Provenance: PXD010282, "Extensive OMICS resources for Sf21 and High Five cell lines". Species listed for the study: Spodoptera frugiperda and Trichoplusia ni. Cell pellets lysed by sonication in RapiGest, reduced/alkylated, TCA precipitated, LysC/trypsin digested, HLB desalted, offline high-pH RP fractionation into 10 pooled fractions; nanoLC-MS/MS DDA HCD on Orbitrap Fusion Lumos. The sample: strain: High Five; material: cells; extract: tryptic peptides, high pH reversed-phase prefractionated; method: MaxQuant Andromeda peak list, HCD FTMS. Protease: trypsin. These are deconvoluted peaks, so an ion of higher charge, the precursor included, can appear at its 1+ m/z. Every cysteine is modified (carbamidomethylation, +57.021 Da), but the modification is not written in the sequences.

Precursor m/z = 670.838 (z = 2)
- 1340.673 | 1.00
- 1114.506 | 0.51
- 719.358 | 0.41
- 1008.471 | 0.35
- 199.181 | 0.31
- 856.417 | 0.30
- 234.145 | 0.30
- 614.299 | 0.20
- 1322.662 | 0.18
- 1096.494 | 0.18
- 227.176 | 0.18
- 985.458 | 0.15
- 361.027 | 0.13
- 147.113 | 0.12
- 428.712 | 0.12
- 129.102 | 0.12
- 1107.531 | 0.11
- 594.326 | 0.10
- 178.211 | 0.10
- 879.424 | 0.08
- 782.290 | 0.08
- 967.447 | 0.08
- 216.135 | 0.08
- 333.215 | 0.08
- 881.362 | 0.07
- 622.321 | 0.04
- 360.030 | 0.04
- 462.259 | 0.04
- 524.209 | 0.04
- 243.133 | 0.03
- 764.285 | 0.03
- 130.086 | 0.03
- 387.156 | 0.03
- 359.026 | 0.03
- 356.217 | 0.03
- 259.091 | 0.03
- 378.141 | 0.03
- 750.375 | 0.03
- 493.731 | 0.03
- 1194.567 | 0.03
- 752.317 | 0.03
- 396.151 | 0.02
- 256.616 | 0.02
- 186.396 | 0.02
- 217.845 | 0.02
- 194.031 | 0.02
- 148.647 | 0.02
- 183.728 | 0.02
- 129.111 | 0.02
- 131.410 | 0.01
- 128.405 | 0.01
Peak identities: 129.102: y1-18 | 130.086: y1-17 | 147.113: y1 | 199.181: a2 | 216.135: y2-18 | 227.176: b2 | 234.145: y2 | 243.133: internal LE | 259.091: internal EE | 333.215: y3 | 356.217: b3 | 378.141: internal EEH-18 | 396.151: internal EEH | 428.712: y8^2+ | 462.259: y4 | 594.326: a5 | 614.299: y11^2+ | 622.321: b5 | 719.358: y7 | 750.375: b7 | 856.417: y8 | 879.424: b8 | 967.447: y9-18 | 985.458: y9 | 1008.471: b9 | 1096.494: y10-18 | 1107.531: b10 | 1114.506: y10 | 1194.567: b11 | 1340.673: parent
Top hit: LLEEHGAEEVSK (prob. 99%)
Modifications: none
Elemental formula: C57H93N15O22
Monoisotopic mass: 1339.6620 Da
Share of listed intensity explained: 84%
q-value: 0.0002
Source protein: von Willebrand factor A domain-containing protein 8 (LOC113501696, A0A7E5WDE9)
Protein positions: 202-213
Observed mass: 1339.661 Da